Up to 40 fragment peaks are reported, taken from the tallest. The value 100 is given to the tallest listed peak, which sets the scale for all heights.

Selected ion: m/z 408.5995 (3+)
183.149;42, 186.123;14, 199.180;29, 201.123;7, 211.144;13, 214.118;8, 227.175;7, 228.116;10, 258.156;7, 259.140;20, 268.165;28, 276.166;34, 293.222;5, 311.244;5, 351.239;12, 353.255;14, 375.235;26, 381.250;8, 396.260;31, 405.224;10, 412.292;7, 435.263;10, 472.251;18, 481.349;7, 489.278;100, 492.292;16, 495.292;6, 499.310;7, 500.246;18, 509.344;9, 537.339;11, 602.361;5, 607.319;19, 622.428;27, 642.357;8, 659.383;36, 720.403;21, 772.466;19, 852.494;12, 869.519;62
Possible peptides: {"LLKPLGINVTR": "99%"}
Elemental formula: C56H102N16O14
Theoretical neutral mass: 1222.7761 Da
Error: +0.4 ppm
Intensity explained: 78%
Cleavages seen: 8 of 10
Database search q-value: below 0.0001
Observed mass: 1222.777 Da
Order not fixed by the main ion series: T10-R11
Marked peaks:
m/z 183.149: internal PL-CO
m/z 186.123: internal NV-CO
m/z 199.180: a2
m/z 201.123: internal VT
m/z 211.144: internal PL
m/z 214.118: internal NV
m/z 227.175: b2
m/z 258.156: y2-H2O
m/z 259.140: y2-NH3
m/z 268.165: internal PLG
m/z 276.166: y2
m/z 375.235: y3
m/z 381.250: internal PLGI
m/z 396.260: internal KPLG
m/z 435.263: y8²⁺
m/z 472.251: y4-NH3
m/z 489.278: y4
m/z 495.292: internal PLGIN
m/z 499.310: y9²⁺
m/z 602.361: y5
m/z 622.428: b6
m/z 642.357: y6-NH3
m/z 659.383: y6
m/z 772.466: y7
m/z 852.494: y8-NH3
m/z 869.519: y8

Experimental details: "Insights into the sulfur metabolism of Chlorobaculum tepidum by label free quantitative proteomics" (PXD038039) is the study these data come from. The sample was sourced from Chlorobaculum tepidum TLS. Sample details: material: whole cell lysate; time: 40 hours post incubation. The digestion used trypsin. Fragment ions were generated by HCD.